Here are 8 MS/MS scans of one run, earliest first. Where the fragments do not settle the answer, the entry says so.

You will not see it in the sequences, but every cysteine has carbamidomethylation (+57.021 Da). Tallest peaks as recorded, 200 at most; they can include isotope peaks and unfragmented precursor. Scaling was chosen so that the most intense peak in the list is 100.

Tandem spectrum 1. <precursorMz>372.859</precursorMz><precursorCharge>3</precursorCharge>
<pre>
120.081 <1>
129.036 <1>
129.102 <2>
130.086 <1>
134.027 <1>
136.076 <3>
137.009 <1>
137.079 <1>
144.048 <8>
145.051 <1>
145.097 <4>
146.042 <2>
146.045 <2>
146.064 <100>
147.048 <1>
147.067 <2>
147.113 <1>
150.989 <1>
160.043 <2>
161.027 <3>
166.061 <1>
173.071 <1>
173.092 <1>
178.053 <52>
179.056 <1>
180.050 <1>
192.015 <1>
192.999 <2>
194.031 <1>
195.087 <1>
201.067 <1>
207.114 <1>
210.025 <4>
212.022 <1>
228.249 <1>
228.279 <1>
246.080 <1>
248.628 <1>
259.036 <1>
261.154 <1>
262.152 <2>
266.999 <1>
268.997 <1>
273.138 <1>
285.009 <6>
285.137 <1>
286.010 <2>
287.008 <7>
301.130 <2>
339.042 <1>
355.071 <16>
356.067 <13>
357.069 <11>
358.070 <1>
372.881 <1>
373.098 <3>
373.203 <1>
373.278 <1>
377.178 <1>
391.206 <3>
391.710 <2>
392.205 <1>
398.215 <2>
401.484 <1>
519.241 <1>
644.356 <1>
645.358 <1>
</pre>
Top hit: TAYHFVHGGK
Conf.: 90%
Alternative assignments: none
Calculated mass: 1115.5512 Da
Backbone bonds with an ion: 6 of 9
Marked peaks:
m/z 120.081: immonium F
m/z 129.102: y1-H2O
m/z 130.086: y1-NH3
m/z 136.076: immonium Y
m/z 137.079: immonium Y M+1
m/z 145.097: a2
m/z 147.113: y1
m/z 173.092: b2
m/z 261.154: y3
m/z 391.206: y7++
m/z 391.710: y7++ M+1
m/z 398.215: y4
m/z 644.356: y6
m/z 645.358: y6 M+1

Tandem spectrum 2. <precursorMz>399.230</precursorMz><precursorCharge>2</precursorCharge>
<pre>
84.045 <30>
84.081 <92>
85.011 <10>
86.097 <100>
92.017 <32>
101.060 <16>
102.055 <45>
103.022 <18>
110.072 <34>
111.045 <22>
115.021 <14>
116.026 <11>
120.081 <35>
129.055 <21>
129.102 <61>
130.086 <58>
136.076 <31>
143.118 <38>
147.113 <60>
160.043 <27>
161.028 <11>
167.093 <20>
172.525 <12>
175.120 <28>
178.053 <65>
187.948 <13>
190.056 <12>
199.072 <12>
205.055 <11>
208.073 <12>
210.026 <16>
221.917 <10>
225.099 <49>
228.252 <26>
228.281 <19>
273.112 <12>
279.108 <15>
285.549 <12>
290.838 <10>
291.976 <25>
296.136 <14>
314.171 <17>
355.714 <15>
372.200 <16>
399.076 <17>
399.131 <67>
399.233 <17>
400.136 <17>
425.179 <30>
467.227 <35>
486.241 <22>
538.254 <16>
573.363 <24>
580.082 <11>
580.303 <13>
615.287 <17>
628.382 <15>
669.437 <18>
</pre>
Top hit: SHAELLK
Conf.: 90%
Alternative assignments: none
Calculated mass: 796.4443 Da
Backbone bonds with an ion: 5 of 6
Marked peaks:
m/z 84.045: immonium E-H2O
m/z 84.081: immonium K-NH3
m/z 86.097: immonium L/I
m/z 102.055: immonium E
m/z 110.072: immonium H
m/z 129.102: y1-H2O
m/z 130.086: y1-NH3
m/z 147.113: y1
m/z 225.099: b2
m/z 296.136: b3
m/z 314.171: int. AEL
m/z 355.714: y6++
m/z 399.233: precursor++
m/z 425.179: b4
m/z 573.363: y5

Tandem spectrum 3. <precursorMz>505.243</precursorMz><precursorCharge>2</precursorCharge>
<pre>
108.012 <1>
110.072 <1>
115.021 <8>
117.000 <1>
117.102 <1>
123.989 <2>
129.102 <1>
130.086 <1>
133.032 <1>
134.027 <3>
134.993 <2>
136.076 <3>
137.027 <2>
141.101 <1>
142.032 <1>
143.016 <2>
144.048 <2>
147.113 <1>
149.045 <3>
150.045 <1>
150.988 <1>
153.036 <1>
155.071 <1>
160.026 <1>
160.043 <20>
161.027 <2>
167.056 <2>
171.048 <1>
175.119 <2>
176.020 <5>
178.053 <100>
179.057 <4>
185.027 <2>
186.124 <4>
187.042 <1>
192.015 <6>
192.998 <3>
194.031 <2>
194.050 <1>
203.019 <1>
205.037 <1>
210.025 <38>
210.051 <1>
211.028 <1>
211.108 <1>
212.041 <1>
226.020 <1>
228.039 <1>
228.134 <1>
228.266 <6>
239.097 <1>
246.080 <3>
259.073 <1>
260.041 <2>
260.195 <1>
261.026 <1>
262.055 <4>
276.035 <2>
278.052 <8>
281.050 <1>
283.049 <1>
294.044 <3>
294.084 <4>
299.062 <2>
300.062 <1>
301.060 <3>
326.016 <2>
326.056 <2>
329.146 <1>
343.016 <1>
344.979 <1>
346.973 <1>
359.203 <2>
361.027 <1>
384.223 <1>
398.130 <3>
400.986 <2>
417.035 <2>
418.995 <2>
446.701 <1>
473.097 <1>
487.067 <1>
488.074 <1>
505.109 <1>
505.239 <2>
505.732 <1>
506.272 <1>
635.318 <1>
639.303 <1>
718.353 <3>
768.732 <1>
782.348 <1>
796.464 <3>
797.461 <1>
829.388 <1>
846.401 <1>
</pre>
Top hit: VQM[Oxidation]EFPSR
Conf.: 40%
Alternative assignments: none
Marked peaks:
m/z 175.119: y1
m/z 211.108: b2-NH3
m/z 228.134: b2
m/z 359.203: y3
m/z 446.701: y7-H2O++
m/z 505.239: precursor++
m/z 635.318: y5
m/z 718.353: y6-CH4SO
m/z 782.348: y6

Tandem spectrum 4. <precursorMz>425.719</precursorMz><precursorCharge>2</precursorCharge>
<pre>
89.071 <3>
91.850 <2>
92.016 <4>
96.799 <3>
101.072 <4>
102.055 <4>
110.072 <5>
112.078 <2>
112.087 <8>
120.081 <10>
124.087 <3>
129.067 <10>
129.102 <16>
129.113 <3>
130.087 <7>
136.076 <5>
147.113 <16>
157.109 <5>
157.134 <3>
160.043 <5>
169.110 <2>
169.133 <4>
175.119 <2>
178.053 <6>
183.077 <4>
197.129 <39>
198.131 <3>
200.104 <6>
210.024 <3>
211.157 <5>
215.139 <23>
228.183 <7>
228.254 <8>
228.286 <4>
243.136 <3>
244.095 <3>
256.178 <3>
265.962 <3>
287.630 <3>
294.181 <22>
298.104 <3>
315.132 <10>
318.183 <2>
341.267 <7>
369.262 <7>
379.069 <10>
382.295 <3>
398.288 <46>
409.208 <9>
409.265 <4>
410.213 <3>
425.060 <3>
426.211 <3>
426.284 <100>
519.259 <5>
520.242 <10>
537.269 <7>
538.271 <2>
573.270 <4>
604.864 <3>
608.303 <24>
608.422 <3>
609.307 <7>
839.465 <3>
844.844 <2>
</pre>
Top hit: EIAQDFK
Conf.: 90%
Alternative assignments: none
Calculated mass: 849.4232 Da
Backbone bonds with an ion: 5 of 6
Marked peaks:
m/z 101.072: immonium Q
m/z 102.055: a1
m/z 120.081: immonium F
m/z 129.102: y1-H2O
m/z 130.087: y1-NH3
m/z 147.113: y1
m/z 215.139: a2
m/z 243.136: b2
m/z 294.181: y2
m/z 315.132: int. AQD
m/z 409.208: y3
m/z 410.213: y3 M+1
m/z 519.259: y4-H2O
m/z 520.242: y4-NH3
m/z 537.269: y4
m/z 538.271: y4 M+1
m/z 608.303: y5
m/z 609.307: y5 M+1

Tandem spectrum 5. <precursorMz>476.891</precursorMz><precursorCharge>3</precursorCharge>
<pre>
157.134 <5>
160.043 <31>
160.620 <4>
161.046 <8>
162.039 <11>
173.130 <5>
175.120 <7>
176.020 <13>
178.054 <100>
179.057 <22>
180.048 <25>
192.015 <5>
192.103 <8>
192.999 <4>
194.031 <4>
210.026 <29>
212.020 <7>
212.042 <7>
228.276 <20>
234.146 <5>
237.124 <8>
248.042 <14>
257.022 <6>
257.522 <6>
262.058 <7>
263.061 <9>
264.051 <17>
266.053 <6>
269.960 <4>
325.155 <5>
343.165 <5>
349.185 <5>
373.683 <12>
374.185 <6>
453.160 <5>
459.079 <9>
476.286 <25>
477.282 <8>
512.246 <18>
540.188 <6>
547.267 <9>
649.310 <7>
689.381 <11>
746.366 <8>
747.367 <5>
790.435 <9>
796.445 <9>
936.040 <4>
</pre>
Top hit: MDHVSIPHYSSR
Conf.: 65%
Alternative assignments: none
Marked peaks:
m/z 175.120: y1
m/z 325.155: y5++
m/z 349.185: y3
m/z 373.683: y6++
m/z 374.185: y6++ M+1
m/z 512.246: y4
m/z 649.310: y5
m/z 746.366: y6
m/z 747.367: y6 M+1

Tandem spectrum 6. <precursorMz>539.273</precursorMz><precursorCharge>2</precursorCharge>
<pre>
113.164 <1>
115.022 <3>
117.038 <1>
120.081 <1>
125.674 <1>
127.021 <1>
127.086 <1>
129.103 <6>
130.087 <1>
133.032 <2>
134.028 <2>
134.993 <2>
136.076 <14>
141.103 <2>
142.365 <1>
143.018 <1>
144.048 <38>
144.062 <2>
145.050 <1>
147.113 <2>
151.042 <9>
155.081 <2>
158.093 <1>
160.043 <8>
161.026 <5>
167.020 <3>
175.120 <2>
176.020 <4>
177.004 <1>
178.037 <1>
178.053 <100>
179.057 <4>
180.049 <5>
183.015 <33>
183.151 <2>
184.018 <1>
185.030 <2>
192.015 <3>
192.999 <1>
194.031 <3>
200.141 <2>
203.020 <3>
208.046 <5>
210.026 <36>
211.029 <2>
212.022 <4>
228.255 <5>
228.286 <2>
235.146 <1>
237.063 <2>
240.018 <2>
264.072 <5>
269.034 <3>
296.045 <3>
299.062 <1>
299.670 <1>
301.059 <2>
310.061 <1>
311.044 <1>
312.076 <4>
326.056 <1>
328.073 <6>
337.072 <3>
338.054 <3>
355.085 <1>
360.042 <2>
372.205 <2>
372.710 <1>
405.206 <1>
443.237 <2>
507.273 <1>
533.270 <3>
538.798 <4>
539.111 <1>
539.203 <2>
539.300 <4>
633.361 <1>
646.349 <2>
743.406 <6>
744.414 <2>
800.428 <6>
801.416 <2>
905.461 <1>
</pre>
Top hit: GGYGPIQTER
Conf.: 85%
Alternative assignments: none
Calculated mass: 1076.5251 Da
Backbone bonds with an ion: 6 of 9
Marked peaks:
m/z 136.076: immonium Y
m/z 158.093: y1-NH3
m/z 175.120: y1
m/z 372.205: y6++
m/z 372.710: y6++ M+1
m/z 405.206: y3
m/z 533.270: y4
m/z 646.349: y5
m/z 743.406: y6
m/z 744.414: y6 M+1
m/z 800.428: y7

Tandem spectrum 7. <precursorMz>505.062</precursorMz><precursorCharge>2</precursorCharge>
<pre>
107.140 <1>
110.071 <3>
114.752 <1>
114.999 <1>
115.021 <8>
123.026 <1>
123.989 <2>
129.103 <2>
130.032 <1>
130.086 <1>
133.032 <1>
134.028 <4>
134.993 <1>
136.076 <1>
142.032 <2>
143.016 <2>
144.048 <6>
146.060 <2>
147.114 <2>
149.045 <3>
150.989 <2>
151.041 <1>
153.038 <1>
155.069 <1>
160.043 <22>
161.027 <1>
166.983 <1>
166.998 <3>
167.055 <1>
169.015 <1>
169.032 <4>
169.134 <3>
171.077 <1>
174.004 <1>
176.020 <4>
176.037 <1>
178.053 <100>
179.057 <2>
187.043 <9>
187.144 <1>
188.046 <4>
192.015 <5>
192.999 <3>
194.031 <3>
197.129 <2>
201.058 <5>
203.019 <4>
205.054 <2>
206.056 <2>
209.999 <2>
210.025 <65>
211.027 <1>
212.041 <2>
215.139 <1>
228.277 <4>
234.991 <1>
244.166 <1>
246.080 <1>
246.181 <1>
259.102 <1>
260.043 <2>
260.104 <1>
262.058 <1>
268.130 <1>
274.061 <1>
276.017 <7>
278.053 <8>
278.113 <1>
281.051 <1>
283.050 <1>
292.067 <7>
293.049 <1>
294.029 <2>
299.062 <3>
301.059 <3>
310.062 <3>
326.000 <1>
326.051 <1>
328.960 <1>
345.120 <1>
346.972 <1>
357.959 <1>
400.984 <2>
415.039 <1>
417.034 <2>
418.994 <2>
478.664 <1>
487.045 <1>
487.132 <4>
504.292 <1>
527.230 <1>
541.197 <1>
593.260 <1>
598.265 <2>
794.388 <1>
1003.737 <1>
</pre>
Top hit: unidentified

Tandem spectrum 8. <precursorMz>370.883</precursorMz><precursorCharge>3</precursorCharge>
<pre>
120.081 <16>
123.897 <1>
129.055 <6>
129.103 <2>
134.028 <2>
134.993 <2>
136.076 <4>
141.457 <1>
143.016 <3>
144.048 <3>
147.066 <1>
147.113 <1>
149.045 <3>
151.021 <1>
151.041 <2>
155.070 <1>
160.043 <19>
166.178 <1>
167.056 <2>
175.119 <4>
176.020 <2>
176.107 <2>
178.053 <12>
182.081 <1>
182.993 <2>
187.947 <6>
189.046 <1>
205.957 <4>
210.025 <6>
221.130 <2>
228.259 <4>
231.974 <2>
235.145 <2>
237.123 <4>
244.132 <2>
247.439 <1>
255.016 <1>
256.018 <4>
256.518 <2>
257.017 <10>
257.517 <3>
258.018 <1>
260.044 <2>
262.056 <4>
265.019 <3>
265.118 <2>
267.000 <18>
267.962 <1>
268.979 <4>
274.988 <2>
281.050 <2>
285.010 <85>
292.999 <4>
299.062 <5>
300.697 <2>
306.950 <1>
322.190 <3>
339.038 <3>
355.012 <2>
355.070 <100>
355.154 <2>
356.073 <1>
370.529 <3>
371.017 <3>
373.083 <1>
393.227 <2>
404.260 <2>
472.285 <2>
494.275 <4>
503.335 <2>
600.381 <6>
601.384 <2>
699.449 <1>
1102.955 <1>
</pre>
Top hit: FTYVPVTRK
Conf.: 75%
Alternative assignments: none
Marked peaks:
m/z 120.081: immonium F
m/z 129.103: y1-H2O
m/z 136.076: immonium Y
m/z 147.113: y1
m/z 221.130: a2
m/z 300.697: y5++
m/z 404.260: y3
m/z 503.335: y4
m/z 600.381: y5
m/z 601.384: y5 M+1
m/z 699.449: y6

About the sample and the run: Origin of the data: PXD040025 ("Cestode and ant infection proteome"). The sample derives from Temnothorax nylanderi. Protein cleavage by trypsin. Setup: Q Exactive HF, HCD.